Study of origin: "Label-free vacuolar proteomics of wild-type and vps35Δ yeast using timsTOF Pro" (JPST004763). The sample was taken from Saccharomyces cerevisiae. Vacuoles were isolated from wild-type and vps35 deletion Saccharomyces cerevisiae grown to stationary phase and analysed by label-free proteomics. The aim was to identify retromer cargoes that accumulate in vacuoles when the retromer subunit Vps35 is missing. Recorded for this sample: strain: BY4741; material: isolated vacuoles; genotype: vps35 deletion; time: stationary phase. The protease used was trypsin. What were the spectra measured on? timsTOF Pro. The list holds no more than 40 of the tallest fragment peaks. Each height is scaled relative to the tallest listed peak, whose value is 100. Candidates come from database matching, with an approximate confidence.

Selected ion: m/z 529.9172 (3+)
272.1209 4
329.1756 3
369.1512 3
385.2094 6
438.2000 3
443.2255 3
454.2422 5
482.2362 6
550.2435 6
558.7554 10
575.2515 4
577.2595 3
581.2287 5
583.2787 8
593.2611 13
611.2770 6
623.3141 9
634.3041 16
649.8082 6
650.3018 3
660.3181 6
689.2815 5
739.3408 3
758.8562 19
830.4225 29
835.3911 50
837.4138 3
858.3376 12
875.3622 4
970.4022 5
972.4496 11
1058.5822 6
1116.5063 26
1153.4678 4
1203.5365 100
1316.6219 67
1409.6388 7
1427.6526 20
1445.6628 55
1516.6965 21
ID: AAELSGSHPDYNQAK (very high, 99%)
Modifications: none
Molecular formula: C67H102N20O25
Calculated monoisotopic mass: 1586.7325 Da
Mass error: -1.7 ppm
Explained intensity: 75%
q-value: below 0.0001
Taxon: Saccharomyces cerevisiae
Neutral mass: 1586.730 Da
Order not shown by the fragments: G6-S7, P9-D10, Y11-K15
Peaks accounted for:
272.1209 b3
369.1512 internal SGSH
385.2094 b4
443.2255 y4-NH3
550.2435 y10-NH3++
558.7554 y10++
593.2611 y11-H2O++
623.3141 y5
649.8082 y12-H2O++
650.3018 y12-NH3++
758.8562 y14++
835.3911 y7
972.4496 y8
1116.5063 y10
1203.5365 y11
1316.6219 y12
1427.6526 y13-H2O
1445.6628 y13
1516.6965 y14